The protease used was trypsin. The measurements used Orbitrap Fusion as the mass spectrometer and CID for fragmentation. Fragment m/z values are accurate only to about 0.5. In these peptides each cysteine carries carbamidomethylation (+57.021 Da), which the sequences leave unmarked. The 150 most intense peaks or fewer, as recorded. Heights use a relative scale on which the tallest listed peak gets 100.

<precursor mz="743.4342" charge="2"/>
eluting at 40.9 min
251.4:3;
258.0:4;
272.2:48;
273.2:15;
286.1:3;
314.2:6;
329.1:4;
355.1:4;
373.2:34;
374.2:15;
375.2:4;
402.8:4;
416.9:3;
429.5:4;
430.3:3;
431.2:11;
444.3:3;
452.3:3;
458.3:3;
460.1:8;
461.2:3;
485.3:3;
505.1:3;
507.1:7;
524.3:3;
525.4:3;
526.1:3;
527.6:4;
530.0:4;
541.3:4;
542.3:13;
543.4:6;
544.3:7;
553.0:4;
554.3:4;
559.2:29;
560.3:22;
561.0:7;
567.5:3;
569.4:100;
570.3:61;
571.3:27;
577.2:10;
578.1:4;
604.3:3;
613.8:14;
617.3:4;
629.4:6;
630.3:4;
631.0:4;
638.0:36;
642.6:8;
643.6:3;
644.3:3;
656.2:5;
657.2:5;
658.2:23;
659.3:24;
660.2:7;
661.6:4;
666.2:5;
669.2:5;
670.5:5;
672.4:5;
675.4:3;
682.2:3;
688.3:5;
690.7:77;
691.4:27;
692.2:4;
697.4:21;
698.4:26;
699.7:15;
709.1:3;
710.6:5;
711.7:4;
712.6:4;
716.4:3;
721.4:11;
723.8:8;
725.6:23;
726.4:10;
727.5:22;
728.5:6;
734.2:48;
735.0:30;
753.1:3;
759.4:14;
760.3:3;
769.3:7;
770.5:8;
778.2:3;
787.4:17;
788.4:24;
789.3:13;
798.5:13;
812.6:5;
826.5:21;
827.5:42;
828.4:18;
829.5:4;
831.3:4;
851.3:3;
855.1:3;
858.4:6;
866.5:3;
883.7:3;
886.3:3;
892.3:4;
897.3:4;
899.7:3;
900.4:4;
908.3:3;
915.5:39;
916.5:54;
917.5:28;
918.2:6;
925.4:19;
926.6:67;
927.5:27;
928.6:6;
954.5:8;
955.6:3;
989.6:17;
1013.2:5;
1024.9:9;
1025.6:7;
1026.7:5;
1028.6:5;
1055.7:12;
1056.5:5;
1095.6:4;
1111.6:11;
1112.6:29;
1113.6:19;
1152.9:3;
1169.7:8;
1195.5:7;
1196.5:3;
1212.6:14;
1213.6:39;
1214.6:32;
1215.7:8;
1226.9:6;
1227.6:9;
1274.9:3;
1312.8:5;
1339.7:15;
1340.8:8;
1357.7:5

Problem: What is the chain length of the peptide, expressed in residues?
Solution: 14 residues long.

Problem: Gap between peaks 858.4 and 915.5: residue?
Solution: For a gap of 57.1, the match is glycine (G), with residue mass 57.0.

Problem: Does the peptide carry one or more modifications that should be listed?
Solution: Nope.

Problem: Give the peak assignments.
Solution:
mz,ion
926.6,b9
734.2,precursor-H2O++
915.5,y9
927.5,b9 iso1
727.5,b7
1339.7,b13
759.4,y7
798.5,b8
542.3,y5-H2O
1055.7,b10
431.2,y4
1169.7,b11
1340.8,b13 iso1
728.5,b7 iso1
858.4,y8
1056.5,b10 iso1
688.3,y6
1028.6,y10
554.3,b5-NH3
760.3,y7 iso1

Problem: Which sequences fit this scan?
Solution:
  RSTLLGVAQENGIK	0.99